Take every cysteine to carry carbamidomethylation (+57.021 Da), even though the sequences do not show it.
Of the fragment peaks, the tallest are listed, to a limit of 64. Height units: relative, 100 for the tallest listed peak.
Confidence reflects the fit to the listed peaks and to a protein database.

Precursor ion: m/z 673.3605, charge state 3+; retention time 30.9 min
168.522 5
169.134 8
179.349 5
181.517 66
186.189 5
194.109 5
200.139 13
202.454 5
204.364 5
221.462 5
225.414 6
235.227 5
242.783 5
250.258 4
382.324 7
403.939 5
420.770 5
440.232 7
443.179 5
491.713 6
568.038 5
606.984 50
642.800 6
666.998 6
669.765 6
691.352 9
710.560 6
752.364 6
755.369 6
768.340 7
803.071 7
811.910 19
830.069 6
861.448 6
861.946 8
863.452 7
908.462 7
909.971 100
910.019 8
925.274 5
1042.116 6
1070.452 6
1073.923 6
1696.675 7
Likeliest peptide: AKPVIETGFRIESAESAGR
How sure: toss-up, 60%
Also possible: none in contention
Fragment assignments: 755.369 y14 2+ | 811.910 y15 2+ | 861.448 y16 2+ | 909.971 y17 2+ | 606.984 y17 3+ | 200.139 b2 | 861.946 y16 2+ isotope

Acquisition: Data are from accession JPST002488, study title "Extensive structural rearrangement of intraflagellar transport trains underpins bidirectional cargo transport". Taxonomy: Chlamydomonas reinhardtii. The sample: strain: CC-4422 (dhc1b-3, mt+); genotype: dhc1b-3 temperature-sensitive dynein-2 heavy chain mutant; material: cilia; treatment: 34 °C for 10 hours, in situ DSSO cross-linking; medium: Tris-acetate-phosphate (TAP); extract: DSSO cross-linked peptides, size exclusion chromatography fraction; fraction: SEC C4. Proteins were proteolysed with trypsin. Acquisition instrument: Orbitrap Eclipse.